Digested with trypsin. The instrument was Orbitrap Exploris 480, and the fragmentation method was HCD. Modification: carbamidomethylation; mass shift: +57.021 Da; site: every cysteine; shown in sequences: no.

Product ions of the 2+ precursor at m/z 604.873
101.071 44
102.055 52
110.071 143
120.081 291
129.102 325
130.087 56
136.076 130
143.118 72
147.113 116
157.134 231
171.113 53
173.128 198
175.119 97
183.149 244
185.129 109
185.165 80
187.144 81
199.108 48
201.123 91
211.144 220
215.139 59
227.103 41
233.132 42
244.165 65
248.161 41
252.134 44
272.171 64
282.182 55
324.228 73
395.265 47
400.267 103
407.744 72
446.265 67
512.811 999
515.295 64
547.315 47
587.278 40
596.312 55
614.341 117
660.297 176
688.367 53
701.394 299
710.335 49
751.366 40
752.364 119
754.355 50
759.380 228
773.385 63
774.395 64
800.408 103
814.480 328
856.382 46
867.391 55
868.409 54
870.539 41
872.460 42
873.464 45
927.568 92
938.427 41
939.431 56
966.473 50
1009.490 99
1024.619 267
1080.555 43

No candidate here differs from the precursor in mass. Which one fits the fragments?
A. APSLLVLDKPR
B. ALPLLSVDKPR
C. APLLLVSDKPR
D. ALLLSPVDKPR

B
Matched fragment ions of the b and y series: 4 for A, 13 for B, 10 for C and 7 for D.

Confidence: 0.99
Fragment ions:
175.119  y1
272.171  y2
400.267  y3
515.295  y4
701.394  y6
814.480  y7
407.744  y7 2+
927.568  y8
1024.619  y9
512.811  y9 2+
185.129  b2
282.182  b3
395.265  b4
157.134  a2
324.228  internal-LPL